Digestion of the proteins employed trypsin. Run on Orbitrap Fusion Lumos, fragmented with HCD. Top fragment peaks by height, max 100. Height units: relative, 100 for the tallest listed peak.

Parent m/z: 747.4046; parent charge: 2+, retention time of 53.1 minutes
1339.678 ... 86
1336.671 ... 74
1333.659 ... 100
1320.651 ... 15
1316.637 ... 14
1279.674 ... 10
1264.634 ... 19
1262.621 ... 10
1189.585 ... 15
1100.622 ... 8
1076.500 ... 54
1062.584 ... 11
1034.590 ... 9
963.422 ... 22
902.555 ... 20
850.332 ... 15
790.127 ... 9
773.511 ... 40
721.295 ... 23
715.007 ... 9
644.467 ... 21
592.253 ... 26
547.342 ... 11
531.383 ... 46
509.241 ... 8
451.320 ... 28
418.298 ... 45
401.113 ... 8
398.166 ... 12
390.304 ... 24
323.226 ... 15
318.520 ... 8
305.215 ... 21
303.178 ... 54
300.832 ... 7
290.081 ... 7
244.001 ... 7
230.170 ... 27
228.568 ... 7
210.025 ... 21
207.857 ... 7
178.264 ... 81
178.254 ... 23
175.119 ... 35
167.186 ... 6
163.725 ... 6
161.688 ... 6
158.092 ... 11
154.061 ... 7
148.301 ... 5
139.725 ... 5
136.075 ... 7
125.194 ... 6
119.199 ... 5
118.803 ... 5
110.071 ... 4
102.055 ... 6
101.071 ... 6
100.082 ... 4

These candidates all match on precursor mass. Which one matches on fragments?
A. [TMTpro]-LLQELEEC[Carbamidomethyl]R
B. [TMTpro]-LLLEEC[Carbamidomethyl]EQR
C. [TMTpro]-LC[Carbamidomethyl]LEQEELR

The answer is B. Matched b and y ion counts: 5 for A, 13 for B and 3 for C.

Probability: 0.99
Ions assigned: immonium Q at 101.071 | immonium E at 102.055 | y1-NH3+ at 158.092 | y1+ at 175.119 | y2+ at 303.178 | whole tag at 305.215 | a1+ at 390.304 | b1+ at 418.298 | b2+ at 531.383 | y4+ at 592.253 | b3+ at 644.467 | y5+ at 721.295 | b4+ at 773.511 | y6+ at 850.332 | b5+ at 902.555 | y7+ at 963.422 | a6+ at 1034.590 | b6+ at 1062.584 | y8+ at 1076.500